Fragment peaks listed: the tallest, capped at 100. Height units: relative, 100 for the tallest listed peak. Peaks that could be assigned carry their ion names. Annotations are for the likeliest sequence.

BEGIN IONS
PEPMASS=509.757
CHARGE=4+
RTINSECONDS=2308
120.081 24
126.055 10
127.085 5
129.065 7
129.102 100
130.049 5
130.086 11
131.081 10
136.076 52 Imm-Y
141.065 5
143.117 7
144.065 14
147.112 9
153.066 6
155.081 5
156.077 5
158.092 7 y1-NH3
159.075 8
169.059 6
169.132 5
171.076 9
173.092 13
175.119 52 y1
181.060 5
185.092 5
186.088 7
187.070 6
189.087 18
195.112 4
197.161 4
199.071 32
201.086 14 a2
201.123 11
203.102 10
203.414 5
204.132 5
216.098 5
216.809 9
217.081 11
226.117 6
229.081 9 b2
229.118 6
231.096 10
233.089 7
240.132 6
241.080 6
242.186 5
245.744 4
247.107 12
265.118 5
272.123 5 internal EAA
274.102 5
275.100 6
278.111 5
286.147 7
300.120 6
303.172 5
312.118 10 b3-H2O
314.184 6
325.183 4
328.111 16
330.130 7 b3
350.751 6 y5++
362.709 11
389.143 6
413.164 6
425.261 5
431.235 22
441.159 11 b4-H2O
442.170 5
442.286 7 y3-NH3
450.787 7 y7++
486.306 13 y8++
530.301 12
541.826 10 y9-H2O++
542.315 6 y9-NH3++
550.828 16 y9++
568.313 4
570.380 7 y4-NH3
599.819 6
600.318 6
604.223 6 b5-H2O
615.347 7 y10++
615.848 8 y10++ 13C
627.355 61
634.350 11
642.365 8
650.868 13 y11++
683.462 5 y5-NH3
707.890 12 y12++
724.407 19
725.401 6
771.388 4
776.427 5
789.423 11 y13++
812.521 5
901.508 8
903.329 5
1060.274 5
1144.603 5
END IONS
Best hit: (ac)-ADTEYNAEEAAEIKKRR - secure, 99%
Theoretical neutral mass: 2034.9970 Da; Share of listed intensity explained: 29%; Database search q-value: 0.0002

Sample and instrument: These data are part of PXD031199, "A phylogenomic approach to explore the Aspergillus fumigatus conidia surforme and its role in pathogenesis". Recorded for this sample: material: conidial surface peptides (trypsin shaving); medium: potato dextrose agar. The digesting enzyme was trypsin. Which instrument? Q Exactive HF.